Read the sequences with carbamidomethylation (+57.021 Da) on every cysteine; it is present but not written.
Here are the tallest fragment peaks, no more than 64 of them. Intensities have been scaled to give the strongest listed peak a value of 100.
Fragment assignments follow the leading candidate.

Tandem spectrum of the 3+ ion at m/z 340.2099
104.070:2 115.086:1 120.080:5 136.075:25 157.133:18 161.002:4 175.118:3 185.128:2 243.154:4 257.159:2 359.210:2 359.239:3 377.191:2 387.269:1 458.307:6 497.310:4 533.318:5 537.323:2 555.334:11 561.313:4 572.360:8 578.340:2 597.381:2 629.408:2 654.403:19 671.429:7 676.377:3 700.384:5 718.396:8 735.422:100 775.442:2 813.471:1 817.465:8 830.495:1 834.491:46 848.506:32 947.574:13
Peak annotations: 387.269 [y3 +LRV]; 458.307 [y4 +A]; 671.429 [y6 +GR]; 834.491 [y7 +Y]; 947.574 [y8 +L]; 185.128 [b2 +AL]; 561.313 [b5 +YGR]; 257.159 [y2-NH3]; 597.381 [y5-NH3]; 654.403 [y6-NH3]; 817.465 [y7-NH3]; 157.133 [a2]; 533.318 [a5]; 377.191 [int. YGR]; 136.075 [Y immonium]
Hits:
* ALYGRALRV [99%]
Modified residues: none
Theoretical neutral mass: 1017.6083 Da
Mass error: -0.5 ppm
Bond coverage: 5 of 8
From protein: Mitochondrial import receptor subunit TOM34 (TOMM34, Q15785)
Observed mass: 1017.608 Da

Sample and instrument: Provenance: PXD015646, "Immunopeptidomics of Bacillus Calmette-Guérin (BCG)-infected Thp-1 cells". Experimental condition: organism: Homo sapiens infected with Mycobacterium bovis BCG; strain: THP-1; material: macrophage-like cells (PMA-differentiated); treatment: infection with BCG-GFP; extract: HLA class I-bound peptides (W6/32 immunoprecipitation); fraction: pooled odd HPLC fractions. Data were acquired on peptides that had not been treated with a protease. MS instrument: Orbitrap Fusion Lumos.